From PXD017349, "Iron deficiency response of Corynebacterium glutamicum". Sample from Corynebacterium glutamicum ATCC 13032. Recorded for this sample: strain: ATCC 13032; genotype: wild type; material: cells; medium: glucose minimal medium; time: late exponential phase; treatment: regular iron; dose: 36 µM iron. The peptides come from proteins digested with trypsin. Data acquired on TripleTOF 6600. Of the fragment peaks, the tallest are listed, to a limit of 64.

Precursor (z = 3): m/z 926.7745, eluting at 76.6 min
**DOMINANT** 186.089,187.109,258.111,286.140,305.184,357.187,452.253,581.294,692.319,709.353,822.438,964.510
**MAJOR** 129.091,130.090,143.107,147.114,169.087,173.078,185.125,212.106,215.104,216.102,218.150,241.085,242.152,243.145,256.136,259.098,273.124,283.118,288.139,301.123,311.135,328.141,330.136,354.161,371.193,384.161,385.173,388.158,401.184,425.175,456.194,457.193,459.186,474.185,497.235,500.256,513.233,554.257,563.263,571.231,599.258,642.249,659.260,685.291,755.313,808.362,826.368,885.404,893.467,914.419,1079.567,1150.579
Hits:
- ANSQEELAAVDVDGQTADAALQEFSAK	99%
Precursor error: +0.9 ppm
Share of listed intensity explained: 47%
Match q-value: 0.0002
Protein: Elongation factor Ts (tsf, Q8NP02)
Location: 101-127
Neutral mass: 2777.302 Da
Residues the ladder does not order: A1-N2, L7-A9, V10-T16, A17-D18
Ion assignments: y1 147.114, b2 186.089, y2 218.150, int AAV 242.152, int ADA 258.111, b3 273.124, int AVD 286.140, y3 305.184, int LQE 371.193, b4 401.184, y4 452.253, int NSQE 459.186, int SQEE 474.185, y5 581.294, b6-NH3 642.249, b6 659.260, y6-NH3 692.319, y6 709.353, b7-NH3 755.313, y7 822.438, b8-NH3 826.368, y8 893.467, b9 914.419, y9 964.510, y11 1150.579